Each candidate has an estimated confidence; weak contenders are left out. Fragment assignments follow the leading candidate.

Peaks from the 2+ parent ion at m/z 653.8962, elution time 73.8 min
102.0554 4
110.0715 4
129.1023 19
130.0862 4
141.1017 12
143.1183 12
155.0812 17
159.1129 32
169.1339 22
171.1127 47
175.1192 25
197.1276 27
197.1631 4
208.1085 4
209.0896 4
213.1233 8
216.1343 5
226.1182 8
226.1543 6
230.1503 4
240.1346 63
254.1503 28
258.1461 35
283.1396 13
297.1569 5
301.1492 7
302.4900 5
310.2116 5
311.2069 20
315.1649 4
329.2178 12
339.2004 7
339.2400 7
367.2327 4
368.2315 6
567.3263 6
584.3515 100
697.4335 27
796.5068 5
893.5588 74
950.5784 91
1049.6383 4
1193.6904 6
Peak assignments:
m/z 584.3515: y6
m/z 950.5784: y10
m/z 893.5588: y9
m/z 240.1346: b3-H2O
m/z 171.1127: b2
m/z 258.1461: b3
m/z 254.1503: int VGP
m/z 697.4335: y7
m/z 197.1276: int PV
m/z 175.1192: y1
m/z 169.1339: int PV-CO
m/z 155.0812: int GP
m/z 143.1183: a2
m/z 301.1492: int GSVG
m/z 339.2004: b4-H2O
m/z 567.3263: y6-NH3
m/z 1193.6904: y13
m/z 310.2116: int PVL
m/z 796.5068: y8
m/z 367.2327: int GPVL
m/z 230.1503: a3
m/z 1049.6383: y11
First choice: IGSVGPVLPGVGVR
Probability: 0.99
Modifications: none | Molecular formula: C59H103N17O16 | Precursor mass error: +0.7 ppm | Matched intensity: 77% | Bond coverage: 9 of 13 | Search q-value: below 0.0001 | Order taken from the database: P9-V13

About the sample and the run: Sample species: Microbacterium sp. LEw-1055. Recorded for this sample: strain: Viu22. Peptides were produced with trypsin as the protease. Instrument = Q Exactive HF.